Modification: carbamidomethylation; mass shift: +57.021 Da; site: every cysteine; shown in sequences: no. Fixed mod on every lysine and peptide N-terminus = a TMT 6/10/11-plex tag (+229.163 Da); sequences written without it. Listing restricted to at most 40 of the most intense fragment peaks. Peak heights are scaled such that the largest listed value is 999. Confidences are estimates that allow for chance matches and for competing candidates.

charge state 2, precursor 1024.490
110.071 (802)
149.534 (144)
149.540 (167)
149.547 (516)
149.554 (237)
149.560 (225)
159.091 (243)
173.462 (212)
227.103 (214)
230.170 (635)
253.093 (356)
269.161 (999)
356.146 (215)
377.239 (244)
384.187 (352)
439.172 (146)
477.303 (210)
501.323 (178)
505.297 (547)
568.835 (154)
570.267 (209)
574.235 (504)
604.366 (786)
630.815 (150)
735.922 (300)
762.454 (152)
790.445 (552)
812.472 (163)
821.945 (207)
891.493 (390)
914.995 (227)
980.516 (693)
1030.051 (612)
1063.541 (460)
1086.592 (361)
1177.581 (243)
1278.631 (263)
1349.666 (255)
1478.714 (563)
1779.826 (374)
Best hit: FGAVWTGDNTAEWDHL (confident)
Modified residues: only the fixed ones
Intensity explained: 62%
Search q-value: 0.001
From protein: Neutral alpha-glucosidase AB (GANAB, Q14697)
Residues: 611-626
Species: Homo sapiens
Order taken from the database: G2-A3, G7-D8, H15-L16
Labelled peaks:
- y2, 269.161
- y3, 384.187
- y4, 570.267
- b1, 377.239
- b3, 505.297
- b4, 604.366
- b5, 790.445
- b6, 891.493
- b8, 1063.541
- b9, 1177.581
- b10, 1278.631
- b11, 1349.666
- b12, 1478.714
- b14, 1779.826
- a3, 477.303
- a5, 762.454
- internal-DH, 253.093
- internal-WDH, 439.172
- imm(H), 110.071
- imm(W), 159.091
- whole tag, 230.170

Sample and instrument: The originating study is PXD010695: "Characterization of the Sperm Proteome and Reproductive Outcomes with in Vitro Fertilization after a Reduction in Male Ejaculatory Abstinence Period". Origin (species): Homo sapiens. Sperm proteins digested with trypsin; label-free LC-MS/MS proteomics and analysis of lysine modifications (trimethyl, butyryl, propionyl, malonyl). Digestion: trypsin. Acquisition: HCD on Orbitrap Fusion.